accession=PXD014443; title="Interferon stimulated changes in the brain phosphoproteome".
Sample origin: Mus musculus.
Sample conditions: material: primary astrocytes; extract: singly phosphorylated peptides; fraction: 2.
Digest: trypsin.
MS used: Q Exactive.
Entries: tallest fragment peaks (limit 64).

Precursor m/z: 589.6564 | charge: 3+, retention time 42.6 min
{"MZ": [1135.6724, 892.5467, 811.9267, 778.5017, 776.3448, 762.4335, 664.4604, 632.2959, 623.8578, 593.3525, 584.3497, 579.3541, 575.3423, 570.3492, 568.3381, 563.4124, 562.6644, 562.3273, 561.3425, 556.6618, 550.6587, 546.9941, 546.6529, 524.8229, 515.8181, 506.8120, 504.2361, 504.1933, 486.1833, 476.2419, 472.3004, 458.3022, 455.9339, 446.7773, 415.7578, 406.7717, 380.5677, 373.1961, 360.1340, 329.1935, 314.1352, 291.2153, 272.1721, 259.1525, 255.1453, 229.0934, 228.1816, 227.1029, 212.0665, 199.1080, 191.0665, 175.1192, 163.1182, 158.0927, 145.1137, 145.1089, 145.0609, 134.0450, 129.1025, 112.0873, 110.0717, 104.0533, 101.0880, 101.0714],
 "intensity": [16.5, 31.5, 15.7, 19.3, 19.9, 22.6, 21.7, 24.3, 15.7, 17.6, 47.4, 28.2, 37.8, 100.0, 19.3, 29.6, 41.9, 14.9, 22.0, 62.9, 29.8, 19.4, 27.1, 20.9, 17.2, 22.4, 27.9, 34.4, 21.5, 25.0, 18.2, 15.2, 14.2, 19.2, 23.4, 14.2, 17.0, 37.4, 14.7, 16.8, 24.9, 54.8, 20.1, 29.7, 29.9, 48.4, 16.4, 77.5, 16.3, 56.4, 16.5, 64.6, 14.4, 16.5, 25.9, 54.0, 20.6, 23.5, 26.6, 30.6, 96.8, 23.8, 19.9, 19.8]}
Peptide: (itraq4)-NNMQSGVNNTK(itraq4)K(itraq4) [99%]
Formula: C64[13C]9H127N22[15N]3O23S
Calculated monoisotopic mass: 1765.9470 Da
Precursor error: +0.2 ppm
Matched intensity: 28%
Bond coverage: 11 of 11
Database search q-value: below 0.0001
Protein: NADH dehydrogenase [ubiquinone] iron-sulfur protein 4, mitochondrial (Ndufs4, Q9CXZ1)
Location: 85-96
Order not shown by the fragments: none
Fragment matches: 291.2153 y1 +K(itraq4), 563.4124 y2 +K(itraq4), 664.4604 y3 +T, 778.5017 y4 +N, 892.5467 y5 +N, 446.7773 y5²⁺, 524.8229 y7²⁺ +GV, 1135.6724 y8 +S, 568.3381 y8²⁺, 259.1525 b1 +(itraq4)-N, 373.1961 b2 +N, 504.2361 b3 +M, 632.2959 b4 +Q, 776.3448 b6 +SG, 515.8181 y7-H2O²⁺, 623.8578 y9-NH3²⁺, 476.2419 a3, 101.0714 immonium Q, 104.0533 immonium M, 145.1089 cleaved tag